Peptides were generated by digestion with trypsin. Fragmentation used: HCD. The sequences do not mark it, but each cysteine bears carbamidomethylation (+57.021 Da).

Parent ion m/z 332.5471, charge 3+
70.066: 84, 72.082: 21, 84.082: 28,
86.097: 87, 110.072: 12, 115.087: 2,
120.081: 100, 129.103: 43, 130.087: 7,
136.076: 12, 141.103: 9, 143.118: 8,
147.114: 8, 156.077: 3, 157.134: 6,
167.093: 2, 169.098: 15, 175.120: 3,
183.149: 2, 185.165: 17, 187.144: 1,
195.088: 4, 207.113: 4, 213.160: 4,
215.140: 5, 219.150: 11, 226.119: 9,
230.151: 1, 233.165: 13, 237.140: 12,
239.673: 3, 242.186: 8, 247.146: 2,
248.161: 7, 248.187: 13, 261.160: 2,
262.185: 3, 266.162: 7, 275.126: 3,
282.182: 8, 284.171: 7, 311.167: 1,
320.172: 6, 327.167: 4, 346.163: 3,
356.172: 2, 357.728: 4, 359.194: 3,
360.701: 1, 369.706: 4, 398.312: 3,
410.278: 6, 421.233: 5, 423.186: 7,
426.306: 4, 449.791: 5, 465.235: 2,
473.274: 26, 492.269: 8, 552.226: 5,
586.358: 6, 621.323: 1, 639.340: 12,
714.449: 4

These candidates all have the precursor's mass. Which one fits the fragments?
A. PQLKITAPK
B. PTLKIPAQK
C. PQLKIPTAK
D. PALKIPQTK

Candidate D, PALKIPQTK. b and y ions that find a matching peak: 3 for A, 2 for B, 3 for C and 12 for D.

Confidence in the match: 99%
Labelled peaks: {"70.066": "imm. P", "84.082": "imm. K-NH3", "86.097": "imm. L/I", "129.103": "y1-H2O", "130.087": "y1-NH3", "141.103": "a2", "147.114": "y1", "169.098": "b2", "226.119": "int(PQ)", "230.151": "y2-H2O", "237.140": "y4++", "242.186": "int(LK)", "248.161": "y2", "262.185": "b5++", "282.182": "b3", "327.167": "int(PQT)", "357.728": "y6++", "359.194": "y3-NH3", "410.278": "b4", "426.306": "int(ALKI)", "449.791": "y8++", "473.274": "y4", "586.358": "y5", "714.449": "y6"}